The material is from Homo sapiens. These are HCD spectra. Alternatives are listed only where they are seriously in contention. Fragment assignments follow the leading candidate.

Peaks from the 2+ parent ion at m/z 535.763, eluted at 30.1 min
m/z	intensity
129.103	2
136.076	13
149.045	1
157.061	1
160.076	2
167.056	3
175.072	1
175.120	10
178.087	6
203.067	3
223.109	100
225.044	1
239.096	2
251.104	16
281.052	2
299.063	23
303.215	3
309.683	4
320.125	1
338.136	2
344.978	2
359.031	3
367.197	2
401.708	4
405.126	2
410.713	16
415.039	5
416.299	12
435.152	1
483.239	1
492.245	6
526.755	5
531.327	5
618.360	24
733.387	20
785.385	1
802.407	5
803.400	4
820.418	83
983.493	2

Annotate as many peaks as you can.
y1 +R = 175.120, y2 +K = 303.215, y3 +L = 416.299, y4 +D = 531.327, y5 +S = 618.360, y5++ = 309.683, y6 +D = 733.387, y6++ = 367.197, y7 +S = 820.418, y7++ = 410.713, y8++ +Y = 492.245, b2 +SY = 251.104, b3 +S = 338.136, y7-H2O = 802.407, y7-NH3 = 803.400, y7-H2O++ = 401.708, y8-H2O++ = 483.239, b3-H2O = 320.125, b4-H2O = 435.152, a2 = 223.109, parent-H2O++ = 526.755, int(SD-CO) = 175.072, int(SD) = 203.067, int(SDSD) = 405.126, immonium Y = 136.076

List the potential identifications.
1. SYSDSDLKR - confident

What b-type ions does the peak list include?
b2 and b3.

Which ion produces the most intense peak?
m/z 223.109 is due to a2, that is, the first 2 residues (SY), charge 1+, minus CO.